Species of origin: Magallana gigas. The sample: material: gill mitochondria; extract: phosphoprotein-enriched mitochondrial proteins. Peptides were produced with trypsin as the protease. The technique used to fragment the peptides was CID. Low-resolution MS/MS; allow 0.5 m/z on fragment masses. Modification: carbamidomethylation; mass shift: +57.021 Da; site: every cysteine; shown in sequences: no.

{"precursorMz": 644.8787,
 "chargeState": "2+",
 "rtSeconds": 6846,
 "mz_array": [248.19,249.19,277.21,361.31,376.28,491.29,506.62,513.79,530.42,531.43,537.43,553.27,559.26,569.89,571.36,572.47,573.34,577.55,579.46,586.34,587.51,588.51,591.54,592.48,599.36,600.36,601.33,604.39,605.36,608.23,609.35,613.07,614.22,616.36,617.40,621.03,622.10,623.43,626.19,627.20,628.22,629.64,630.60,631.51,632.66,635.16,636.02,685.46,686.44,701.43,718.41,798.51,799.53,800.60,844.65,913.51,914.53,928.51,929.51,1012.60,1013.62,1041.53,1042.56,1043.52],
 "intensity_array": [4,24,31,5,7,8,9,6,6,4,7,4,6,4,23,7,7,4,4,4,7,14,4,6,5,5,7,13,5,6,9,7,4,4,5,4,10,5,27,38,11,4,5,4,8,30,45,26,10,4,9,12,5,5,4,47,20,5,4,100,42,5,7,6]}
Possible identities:
1. IYVDLNPLLTK 99%
Modifications: none
Formula: C61H101N13O17
Calculated mass: 1287.7438 Da
Precursor mass error: -0.8 ppm
Matched intensity: 61%
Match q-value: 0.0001
Observed mass: 1287.743 Da
Residues whose order the peaks leave open: P7-L8, T10-K11
Fragment annotation:
248.19 → y2
249.19 → a2
277.21 → b2
361.31 → y3
376.28 → b3
491.29 → b4
571.36 → y5
572.47 → y5 13C
586.34 → b5-H2O
588.51 → y10²⁺
604.39 → b5
605.36 → b5 13C
636.02 → parent-H2O²⁺
685.46 → y6
686.44 → y6 13C
701.43 → b6-NH3
718.41 → b6
798.51 → y7
799.53 → y7 13C
913.51 → y8
914.53 → y8 13C
928.51 → b8
1012.60 → y9
1013.62 → y9 13C
1041.53 → b9